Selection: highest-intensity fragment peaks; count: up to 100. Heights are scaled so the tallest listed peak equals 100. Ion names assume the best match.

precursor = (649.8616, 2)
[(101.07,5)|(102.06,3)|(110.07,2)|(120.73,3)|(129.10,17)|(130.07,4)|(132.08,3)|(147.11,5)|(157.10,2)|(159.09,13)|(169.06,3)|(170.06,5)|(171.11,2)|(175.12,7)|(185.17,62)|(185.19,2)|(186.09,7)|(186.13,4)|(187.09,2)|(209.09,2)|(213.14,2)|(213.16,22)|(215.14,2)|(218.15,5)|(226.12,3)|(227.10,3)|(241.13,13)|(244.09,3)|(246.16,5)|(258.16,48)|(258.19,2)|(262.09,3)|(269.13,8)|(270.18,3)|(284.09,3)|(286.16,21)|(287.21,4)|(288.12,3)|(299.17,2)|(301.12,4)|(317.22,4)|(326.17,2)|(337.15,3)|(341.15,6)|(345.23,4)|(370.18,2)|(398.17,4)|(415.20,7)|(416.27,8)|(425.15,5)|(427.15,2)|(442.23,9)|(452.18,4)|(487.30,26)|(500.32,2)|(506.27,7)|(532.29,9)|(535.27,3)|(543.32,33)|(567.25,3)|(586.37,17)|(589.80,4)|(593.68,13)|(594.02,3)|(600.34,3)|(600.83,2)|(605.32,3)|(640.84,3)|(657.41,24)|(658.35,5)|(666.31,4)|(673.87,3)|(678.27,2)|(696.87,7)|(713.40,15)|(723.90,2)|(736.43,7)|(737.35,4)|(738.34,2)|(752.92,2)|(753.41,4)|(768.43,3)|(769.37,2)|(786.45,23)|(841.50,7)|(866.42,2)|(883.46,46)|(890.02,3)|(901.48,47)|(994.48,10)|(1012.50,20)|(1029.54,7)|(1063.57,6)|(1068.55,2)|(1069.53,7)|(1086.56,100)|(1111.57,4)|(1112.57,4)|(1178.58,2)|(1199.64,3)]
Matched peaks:
y11	1086.56
a2	185.17
y9	901.48
b9	883.46
y5	487.30
y7	657.41
y8	786.45
b2	213.16
y10-NH3	1012.50
y6	586.37
y9-H2O++	442.23
y4	416.27
y11-NH3	1069.53
y10-H2O++	506.27
y1	175.12
internal GQ	186.09
y10	1029.54
y2	246.16
Q immonium	101.07
internal GQD	301.12
y3	345.23
internal QD	244.09
b3	270.18
y12	1199.64
y11-NH3++	535.27
E immonium	102.06
internal IGQ	299.17
internal IG	171.11
y11-H2O	1068.55
Hits:
* VIGQDEAVAAVAR (confidence 0.99)
Error: +7.4 ppm
Share of listed intensity explained: 54%
Protein: ATP-dependent Clp protease ATP-binding subunit signature (DEACI_0692, A0A8S0VVS2)
Likely co-fragmented peptide: WVEPQDPEVAK (2+), giving y1 147.11, y2 218.15, b2 286.16, y3 317.22, b3 415.20, y5 543.32, y6 658.35, y10 1111.57

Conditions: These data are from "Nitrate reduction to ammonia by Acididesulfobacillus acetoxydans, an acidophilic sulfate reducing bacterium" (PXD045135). Organism of origin: Acididesulfobacillus acetoxydans. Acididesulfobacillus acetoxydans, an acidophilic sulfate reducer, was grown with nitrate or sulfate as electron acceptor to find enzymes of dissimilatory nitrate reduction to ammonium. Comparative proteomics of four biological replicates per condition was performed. The sample: strain: DSM 29876; material: cells; medium: anoxic basal medium with glycerol and yeast extract; time: mid-exponential phase; treatment: sulfate as electron acceptor (20 mM sulfate). Protein digestion was performed with trypsin. Spectra were recorded on Orbitrap Exploris 480 using HCD fragmentation.